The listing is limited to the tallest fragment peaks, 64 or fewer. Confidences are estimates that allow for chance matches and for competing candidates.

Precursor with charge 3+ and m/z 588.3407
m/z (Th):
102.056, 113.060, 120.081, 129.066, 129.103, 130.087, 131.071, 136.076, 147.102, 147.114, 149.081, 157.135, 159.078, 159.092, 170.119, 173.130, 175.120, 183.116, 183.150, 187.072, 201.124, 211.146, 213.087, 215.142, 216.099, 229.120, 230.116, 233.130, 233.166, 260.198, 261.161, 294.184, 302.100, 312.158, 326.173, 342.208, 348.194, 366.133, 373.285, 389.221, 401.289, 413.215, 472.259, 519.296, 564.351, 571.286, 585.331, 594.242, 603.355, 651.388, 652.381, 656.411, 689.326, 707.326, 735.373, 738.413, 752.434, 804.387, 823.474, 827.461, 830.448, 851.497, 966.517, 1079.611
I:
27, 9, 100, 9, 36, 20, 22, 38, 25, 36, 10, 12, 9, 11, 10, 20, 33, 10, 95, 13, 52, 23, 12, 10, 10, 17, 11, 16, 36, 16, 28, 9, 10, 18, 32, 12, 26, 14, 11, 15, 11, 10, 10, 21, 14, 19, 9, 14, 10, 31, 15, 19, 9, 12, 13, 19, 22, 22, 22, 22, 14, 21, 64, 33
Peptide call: LDIKDIELATSYLIR
Match probability: 0.99
Chemical formula: C80H135N19O25; Precursor mass error: +7.1 ppm; Backbone bonds with an ion: 11 of 14; Protein match: Large ribosomal subunit protein bL27m (MRP7, P12687); Location: 186-200; Taxon: Saccharomyces cerevisiae; Observed mass: 1762.000 Da
Peak identities:
mz,ion
102.056,Imm-E
136.076,Imm-Y
175.120,y1
201.124,a2
229.120,b2
342.208,b3
401.289,y3
564.351,y4
585.331,b5
651.388,y5
738.413,b13++
752.434,y6
823.474,y7
827.461,b7

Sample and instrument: Sample species: Saccharomyces cerevisiae. The sample: material: mitochondria; genotype: fmp40 deletion; method: Orbitrap Exploris 480, DDA positive mode. Protease used: trypsin. Fragmentation = HCD.